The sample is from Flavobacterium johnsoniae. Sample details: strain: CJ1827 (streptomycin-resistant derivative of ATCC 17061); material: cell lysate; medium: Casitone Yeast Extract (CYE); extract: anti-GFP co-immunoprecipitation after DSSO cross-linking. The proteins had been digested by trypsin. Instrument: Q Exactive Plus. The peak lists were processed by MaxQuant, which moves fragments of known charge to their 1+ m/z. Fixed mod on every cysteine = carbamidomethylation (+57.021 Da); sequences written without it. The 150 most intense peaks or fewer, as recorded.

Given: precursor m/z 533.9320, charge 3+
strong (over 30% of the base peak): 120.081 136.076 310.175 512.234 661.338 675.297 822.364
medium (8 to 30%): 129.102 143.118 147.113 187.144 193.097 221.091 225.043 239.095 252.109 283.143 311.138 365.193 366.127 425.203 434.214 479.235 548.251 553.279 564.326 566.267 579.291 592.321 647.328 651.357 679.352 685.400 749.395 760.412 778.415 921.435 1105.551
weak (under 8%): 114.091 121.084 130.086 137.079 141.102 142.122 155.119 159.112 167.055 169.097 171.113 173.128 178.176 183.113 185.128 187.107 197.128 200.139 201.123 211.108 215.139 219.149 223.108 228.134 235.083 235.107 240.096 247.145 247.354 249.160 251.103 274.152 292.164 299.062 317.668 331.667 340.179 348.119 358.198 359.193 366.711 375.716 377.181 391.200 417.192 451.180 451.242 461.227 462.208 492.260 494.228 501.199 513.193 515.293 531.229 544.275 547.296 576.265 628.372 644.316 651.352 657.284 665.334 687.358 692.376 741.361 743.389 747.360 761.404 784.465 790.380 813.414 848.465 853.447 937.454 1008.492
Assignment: LNHNLSVFYSDYK, 99%
PTMs: none
Calculated monoisotopic mass: 1598.7729 Da
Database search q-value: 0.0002
From protein: Outer membrane receptor proteins, mostly Fe transport (SAMN05444388_103133, A0A1M5KNR4)
Species: Flavobacterium johnsoniae
Neutral mass: 1598.774 Da
Order taken from the database: L1-N2
Fragment ions: imm. F = 120.081; imm. F isotope = 121.084; y1-H2O = 129.102; y1-NH3 = 130.086; imm. Y = 136.076; imm. Y isotope = 137.079; y1 = 147.113; internal SV-CO = 159.112; internal SV-H2O = 169.097; internal LS-CO = 173.128; internal LS-H2O = 183.113; internal SV = 187.107; a2 = 200.139; internal LS = 201.123; b2-NH3 = 211.108; internal VF-CO = 219.149; internal YS-CO = 223.108; b2 = 228.134; internal VF = 247.145; internal YS = 251.103; internal NH = 252.109; internal FY-CO = 283.143; y2-H2O = 292.164; y2 = 310.175; internal FY = 311.138; b6-NH3++ = 331.667; b6++ = 340.179; internal YSD-H2O = 348.119; b3 = 365.193; internal YSD = 366.127; y3 = 425.203; a4 = 451.242; b4-NH3 = 462.208; b4 = 479.235; y4-H2O = 494.228; y4 = 512.234; internal FYSD = 513.193; a5 = 564.326; b10-H2O++ = 579.291; b5 = 592.321; a6 = 651.357; y5-H2O = 657.284; b6-H2O = 661.338; y5 = 675.297; b6 = 679.352; b7-H2O = 760.412; b7 = 778.415; y6 = 822.364; y7 = 921.435